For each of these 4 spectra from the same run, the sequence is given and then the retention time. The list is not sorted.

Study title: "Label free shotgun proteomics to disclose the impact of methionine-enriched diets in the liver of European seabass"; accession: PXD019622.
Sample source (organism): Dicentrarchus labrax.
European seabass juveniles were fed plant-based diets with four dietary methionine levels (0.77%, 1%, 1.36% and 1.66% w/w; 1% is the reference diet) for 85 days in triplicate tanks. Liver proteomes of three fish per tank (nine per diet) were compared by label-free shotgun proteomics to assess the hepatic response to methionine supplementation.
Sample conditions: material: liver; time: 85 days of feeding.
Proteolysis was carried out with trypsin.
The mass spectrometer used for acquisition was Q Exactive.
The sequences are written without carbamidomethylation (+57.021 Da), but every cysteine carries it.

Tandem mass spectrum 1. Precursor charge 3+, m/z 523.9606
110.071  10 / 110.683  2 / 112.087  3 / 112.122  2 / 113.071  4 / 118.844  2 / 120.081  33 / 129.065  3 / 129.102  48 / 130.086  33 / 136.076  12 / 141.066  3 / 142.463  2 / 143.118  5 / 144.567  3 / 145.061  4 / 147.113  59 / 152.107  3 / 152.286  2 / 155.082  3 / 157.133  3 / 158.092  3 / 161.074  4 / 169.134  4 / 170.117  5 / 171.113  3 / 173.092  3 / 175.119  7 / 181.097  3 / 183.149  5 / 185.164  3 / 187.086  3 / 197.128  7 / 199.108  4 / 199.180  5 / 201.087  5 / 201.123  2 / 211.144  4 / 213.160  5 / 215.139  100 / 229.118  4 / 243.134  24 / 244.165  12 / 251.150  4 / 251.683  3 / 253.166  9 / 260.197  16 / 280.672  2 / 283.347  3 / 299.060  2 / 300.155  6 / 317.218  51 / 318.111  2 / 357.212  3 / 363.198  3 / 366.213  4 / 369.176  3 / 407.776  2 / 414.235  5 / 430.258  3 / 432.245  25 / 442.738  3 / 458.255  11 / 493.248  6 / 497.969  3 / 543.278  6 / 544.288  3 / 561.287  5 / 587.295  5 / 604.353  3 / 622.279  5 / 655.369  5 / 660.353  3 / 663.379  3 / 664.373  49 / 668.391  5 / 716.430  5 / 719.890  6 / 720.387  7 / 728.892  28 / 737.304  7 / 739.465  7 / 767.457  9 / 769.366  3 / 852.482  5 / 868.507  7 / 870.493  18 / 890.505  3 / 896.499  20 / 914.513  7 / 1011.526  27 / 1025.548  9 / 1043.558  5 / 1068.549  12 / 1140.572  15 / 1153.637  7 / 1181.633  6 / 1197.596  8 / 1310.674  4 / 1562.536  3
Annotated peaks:
y1 147.113
y2 260.197
y3 317.218
y4 432.245
y5 561.287
y6 660.353
y8 870.493
y12^2 664.373
y13^2 728.892
b2 243.134
b3 300.155
b12 1310.674
y1-H2O 129.102
y1-NH3 130.086
y4-H2O 414.235
y5-H2O 543.278
y8-H2O 852.482
y12-H2O^2 655.369
y13-H2O^2 719.890
y13-NH3^2 720.387
a2 215.139
int. GL-CO 143.118
int. GL 171.113
int. PL-CO 183.149
int. LV-CO 185.164
int. VE-CO 201.123
int. PL 211.144
int. LV 213.160
int. VE 229.118
int. EGM 318.111
int. GMLR 458.255
R-NH3 immonium 112.087
Top hit: LEGMLRPLVEN[Deamidated]GLK
Posterior probability: 99%
Alternative assignments: none found
Eluted at 87.8 min

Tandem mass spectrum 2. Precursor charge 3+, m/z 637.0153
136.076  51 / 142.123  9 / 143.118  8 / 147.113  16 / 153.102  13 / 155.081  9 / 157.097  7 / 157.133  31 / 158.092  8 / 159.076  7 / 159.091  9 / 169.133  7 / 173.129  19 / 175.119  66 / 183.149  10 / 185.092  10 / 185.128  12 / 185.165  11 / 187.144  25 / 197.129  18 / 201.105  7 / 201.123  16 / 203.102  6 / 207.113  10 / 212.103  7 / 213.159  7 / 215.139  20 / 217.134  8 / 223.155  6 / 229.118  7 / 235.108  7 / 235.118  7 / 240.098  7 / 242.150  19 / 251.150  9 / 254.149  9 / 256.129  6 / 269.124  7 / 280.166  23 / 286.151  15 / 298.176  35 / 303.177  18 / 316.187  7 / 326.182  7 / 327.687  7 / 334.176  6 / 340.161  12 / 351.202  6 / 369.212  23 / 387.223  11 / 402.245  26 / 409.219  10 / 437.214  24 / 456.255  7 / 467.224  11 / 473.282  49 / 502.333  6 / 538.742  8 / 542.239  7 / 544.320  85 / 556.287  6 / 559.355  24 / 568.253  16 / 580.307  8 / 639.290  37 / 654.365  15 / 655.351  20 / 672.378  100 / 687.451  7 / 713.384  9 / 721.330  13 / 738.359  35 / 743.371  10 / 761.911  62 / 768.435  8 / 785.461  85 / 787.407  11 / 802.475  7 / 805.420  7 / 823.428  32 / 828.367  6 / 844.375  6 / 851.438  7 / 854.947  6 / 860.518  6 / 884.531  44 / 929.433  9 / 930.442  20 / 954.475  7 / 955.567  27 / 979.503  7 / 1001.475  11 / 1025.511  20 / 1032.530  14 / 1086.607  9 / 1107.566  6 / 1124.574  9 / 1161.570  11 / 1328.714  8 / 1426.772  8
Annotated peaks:
y1 175.119
y2 303.177
y3 402.245
y4 473.282
y5 544.320
y6 672.378
y7 785.461
y8 884.531
y9 955.567
y10 1086.607
y13 1328.714
y14^2 713.384
y15^2 761.911
b2 215.139
b3 316.187
b4 387.223
b9 823.428
b10 954.475
b11 1025.511
b12 1124.574
y1-NH3 158.092
y2-NH3 286.151
y4-NH3 456.255
y6-NH3 655.351
y7-NH3 768.435
b2-H2O 197.129
b3-H2O 298.176
b4-H2O 369.212
b9-H2O 805.420
a2 187.144
int. PG 155.081
int. TT-H2O 185.092
int. VL-CO 185.165
int. TT 203.102
int. PGG 212.103
int. VL 213.159
int. LQ 242.150
int. PGGQ 340.161
int. PPGGQ 437.214
int. PGGQMA 542.239
int. PPGGQM 568.253
Top hit: LTTAPPGGQMAVLQAAVQR
Posterior probability: 99%
Alternative assignments: none found
Eluted at 94.4 min

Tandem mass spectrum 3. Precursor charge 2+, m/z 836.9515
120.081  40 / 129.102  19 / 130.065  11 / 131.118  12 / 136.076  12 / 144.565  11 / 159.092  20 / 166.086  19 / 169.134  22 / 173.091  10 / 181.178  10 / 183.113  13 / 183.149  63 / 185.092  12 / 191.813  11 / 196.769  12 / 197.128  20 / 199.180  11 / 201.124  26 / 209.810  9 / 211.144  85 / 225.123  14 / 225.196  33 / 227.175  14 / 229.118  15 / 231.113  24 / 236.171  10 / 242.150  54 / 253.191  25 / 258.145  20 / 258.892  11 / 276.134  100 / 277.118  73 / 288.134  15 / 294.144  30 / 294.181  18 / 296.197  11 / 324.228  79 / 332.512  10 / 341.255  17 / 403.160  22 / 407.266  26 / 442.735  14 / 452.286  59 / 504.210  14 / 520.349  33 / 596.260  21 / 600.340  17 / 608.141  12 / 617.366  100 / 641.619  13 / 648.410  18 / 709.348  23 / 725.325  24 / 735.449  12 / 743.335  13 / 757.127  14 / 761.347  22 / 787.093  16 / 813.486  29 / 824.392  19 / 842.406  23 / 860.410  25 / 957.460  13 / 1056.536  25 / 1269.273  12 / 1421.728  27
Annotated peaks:
y1 166.086
y2 294.144
y5 617.366
y7 813.486
b2 201.124
b7 761.347
b8 860.410
b9 957.460
b10 1056.536
y2-H2O 276.134
y2-NH3 277.118
y5-NH3 600.340
b2-H2O 183.113
b7-H2O 743.335
b8-H2O 842.406
int. TGV 258.145
int. PVP 294.181
int. VPV 296.197
int. PLL 324.228
int. TWD 403.160
int. PVPL 407.266
int. PLLQ 452.286
int. TTWD 504.210
int. PVPLL 520.349
int. PVPLLQ 648.410
F immonium 120.081
W immonium 159.092
Top hit: VTTWDTGVPVPLLQF
Posterior probability: 99%
Alternative assignments: none found
Eluted at 151.7 min

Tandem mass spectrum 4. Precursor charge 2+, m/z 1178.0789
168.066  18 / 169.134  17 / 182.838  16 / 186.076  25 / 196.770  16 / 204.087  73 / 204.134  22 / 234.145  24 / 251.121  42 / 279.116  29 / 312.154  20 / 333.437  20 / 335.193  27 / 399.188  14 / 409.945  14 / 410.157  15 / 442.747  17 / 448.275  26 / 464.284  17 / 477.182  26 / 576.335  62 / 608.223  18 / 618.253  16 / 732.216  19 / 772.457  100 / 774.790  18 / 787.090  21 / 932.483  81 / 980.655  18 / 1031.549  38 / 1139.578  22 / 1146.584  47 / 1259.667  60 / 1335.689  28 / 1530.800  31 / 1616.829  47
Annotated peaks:
y2 234.145
y3 335.193
y4 448.275
y6 576.335
y8 772.457
y9 932.483
y10 1031.549
y11 1146.584
y12 1259.667
y16 1616.829
b2 279.116
b3 410.157
b5-H2O 608.223
a2 251.121
Top hit: MFMSELSGNVIDVCPVGALTSK
Posterior probability: 99%
Alternative assignments: none found
Eluted at 137.4 min